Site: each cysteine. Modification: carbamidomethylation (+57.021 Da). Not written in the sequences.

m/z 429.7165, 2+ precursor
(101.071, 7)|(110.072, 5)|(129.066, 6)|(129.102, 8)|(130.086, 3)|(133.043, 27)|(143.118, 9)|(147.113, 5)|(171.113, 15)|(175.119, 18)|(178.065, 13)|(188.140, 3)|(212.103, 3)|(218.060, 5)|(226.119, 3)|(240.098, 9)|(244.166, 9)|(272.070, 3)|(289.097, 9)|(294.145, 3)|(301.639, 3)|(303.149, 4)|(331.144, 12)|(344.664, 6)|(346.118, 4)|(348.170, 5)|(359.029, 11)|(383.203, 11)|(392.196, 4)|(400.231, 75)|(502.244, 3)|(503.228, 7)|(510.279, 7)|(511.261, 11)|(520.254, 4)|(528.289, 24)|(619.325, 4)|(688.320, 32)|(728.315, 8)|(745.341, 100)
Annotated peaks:
175.119  y(1)
400.231  y(3)
528.289  y(4)
688.320  y(5)
344.664  y(5)^2
745.341  y(6)
171.113  b(2)
331.144  b(3)
383.203  y(3)-NH3
510.279  y(4)-H2O
511.261  y(4)-NH3
728.315  y(6)-NH3
143.118  a(2)
303.149  a(3)
218.060  int GC
226.119  int QP
289.097  int CQ
346.118  int GCQ
101.071  imm. Q
133.043  imm. C(cam)
Suggested sequence: LGCQPQR
Probability: 99%
PTMs: only the fixed ones; Chemical formula: C34H59N13O11S; Theoretical neutral mass: 857.4178 Da; Precursor mass error: +0.8 ppm; Bond coverage: 5 of 6; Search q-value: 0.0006; Neutral mass: 857.418 Da

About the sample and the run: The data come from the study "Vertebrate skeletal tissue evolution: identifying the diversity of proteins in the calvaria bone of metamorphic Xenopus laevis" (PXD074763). The sample was obtained from Xenopus laevis. Digestion protease: trypsin. Instrument: Q Exactive HF-X (fragmentation by HCD).